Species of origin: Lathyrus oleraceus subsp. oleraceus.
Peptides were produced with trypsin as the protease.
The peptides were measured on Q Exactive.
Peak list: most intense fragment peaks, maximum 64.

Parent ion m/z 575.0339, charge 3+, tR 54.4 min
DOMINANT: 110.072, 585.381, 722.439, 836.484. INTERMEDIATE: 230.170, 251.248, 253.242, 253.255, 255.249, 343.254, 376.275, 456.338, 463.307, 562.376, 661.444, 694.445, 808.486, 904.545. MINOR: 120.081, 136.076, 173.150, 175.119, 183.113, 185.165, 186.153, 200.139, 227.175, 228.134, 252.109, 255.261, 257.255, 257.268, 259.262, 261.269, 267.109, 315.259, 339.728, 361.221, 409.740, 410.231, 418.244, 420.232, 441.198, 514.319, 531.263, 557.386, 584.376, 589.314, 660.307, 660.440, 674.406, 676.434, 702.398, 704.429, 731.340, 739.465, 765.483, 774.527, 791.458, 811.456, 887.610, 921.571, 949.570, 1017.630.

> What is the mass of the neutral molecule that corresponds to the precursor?
With 1.00728 as the proton mass, (m/z − 1.00728) × 3 = 1722.080 Da.

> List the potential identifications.
[TMT6plex]-IIEHNILVVSK[TMT6plex]
Estimated confidence: 99%

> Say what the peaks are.
| m/z | ion |
|---|---|
| 110.07 | H immonium |
| 200.14 | internal NI-CO |
| 227.18 | internal IL |
| 228.13 | internal NI |
| 230.17 | whole tag |
| 252.11 | internal HN |
| 267.11 | internal EH |
| 315.26 | a1 |
| 343.25 | b1 |
| 376.28 | y1 |
| 409.74 | b5-H2O^2+ |
| 410.23 | b5-NH3^2+ |
| 456.34 | b2 |
| 463.31 | y2 |
| 557.39 | a3 |
| 562.38 | y3 |
| 585.38 | b3 |
| 661.44 | y4 |
| 694.45 | a4 |
| 704.43 | b4-H2O |
| 722.44 | b4 |
| 774.53 | y5 |
| 808.49 | a5 |
| 836.48 | b5 |
| 887.61 | y6 |
| 921.57 | a6 |
| 949.57 | b6 |